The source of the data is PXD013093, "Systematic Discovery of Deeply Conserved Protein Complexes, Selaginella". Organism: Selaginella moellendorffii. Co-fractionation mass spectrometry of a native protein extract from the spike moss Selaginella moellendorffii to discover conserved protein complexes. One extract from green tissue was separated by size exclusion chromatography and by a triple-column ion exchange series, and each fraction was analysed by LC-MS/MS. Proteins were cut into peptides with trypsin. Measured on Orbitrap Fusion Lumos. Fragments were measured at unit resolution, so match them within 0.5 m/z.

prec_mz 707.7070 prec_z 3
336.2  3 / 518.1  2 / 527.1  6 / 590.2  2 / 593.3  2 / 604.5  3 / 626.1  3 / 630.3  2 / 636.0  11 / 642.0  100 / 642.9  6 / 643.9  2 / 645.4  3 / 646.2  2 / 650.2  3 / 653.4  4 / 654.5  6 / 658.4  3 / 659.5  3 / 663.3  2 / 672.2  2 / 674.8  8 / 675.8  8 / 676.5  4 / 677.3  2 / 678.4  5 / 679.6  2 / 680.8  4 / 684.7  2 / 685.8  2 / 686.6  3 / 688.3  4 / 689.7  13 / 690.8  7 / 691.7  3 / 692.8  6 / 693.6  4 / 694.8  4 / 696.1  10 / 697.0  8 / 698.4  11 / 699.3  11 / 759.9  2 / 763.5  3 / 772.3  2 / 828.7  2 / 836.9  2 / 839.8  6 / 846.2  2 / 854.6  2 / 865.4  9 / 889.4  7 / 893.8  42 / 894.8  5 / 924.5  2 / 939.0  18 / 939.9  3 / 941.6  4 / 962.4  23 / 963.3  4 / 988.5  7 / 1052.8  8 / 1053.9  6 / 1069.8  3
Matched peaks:
893.8  y16^2
962.4  y17^2
642.0  y17^3
674.8  y18^3
336.2  b3
941.6  b9
636.0  y17-H2O^3 or y17-NH3^3
Sequence: VVHGGEQFSKPTHITQEVK
Probability correct: 99%
Next best: nothing close
Formula: C94H149N27O29
Calculated mass: 2120.1015 Da
Matched intensity: 42%
Stretches of unproven order: G4-S9, K10-K19